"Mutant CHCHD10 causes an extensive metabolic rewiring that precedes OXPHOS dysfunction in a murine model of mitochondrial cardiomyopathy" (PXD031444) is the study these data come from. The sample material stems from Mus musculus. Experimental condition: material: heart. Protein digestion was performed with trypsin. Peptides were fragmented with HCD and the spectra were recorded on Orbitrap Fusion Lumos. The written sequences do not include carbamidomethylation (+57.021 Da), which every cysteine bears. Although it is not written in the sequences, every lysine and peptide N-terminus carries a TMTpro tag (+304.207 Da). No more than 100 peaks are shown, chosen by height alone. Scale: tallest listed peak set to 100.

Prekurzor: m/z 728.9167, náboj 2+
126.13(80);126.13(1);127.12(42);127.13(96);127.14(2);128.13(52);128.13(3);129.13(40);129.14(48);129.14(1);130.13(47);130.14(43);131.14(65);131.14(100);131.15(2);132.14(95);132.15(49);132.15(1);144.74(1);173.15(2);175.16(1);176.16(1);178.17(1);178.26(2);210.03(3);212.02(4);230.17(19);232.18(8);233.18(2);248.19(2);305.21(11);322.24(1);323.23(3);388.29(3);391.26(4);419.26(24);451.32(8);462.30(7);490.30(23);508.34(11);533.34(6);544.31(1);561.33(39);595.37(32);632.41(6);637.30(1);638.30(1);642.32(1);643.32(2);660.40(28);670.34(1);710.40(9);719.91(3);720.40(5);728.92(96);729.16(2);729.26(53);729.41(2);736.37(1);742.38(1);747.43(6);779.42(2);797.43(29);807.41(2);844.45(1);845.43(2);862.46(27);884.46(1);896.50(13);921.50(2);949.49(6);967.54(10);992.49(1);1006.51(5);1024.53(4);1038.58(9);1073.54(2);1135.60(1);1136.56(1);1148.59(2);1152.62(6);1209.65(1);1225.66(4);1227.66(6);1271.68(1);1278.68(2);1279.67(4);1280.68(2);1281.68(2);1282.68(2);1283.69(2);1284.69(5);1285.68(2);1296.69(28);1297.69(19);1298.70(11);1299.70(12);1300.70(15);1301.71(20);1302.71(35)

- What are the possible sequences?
  NAAVSDSGK
Posterior probability: 0.99
Also possible: nothing close

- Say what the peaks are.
  451.32 (y1); 508.34 (y2); 595.37 (y3); 710.40 (y4); 797.43 (y5); 896.50 (y6); 967.54 (y7); 1038.58 (y8); 419.26 (b1); 490.30 (b2); 561.33 (b3); 660.40 (b4); 747.43 (b5); 862.46 (b6); 949.49 (b7); 1006.51 (b8); 779.42 (y5-H2O); 544.31 (b3-NH3); 844.45 (b6-H2O); 845.43 (b6-NH3); 391.26 (a1); 462.30 (a2); 533.34 (a3); 632.41 (a4); 921.50 (a7); 719.91 (precursor-H2O^2); 720.40 (precursor-NH3^2); 728.92 (precursor^2); 305.21 (whole tag); 126.13 (reporter ion); 126.13 (reporter ion); 127.12 (reporter ion); 127.13 (reporter ion); 127.14 (reporter ion); 128.13 (reporter ion); 128.13 (reporter ion); 129.13 (reporter ion); 129.14 (reporter ion); 129.14 (reporter ion); 130.13 (reporter ion); 130.14 (reporter ion); 131.14 (reporter ion); 131.14 (reporter ion); 131.15 (reporter ion); 132.14 (reporter ion); 132.15 (reporter ion); 132.15 (reporter ion); 729.41 (precursor^2 M+1)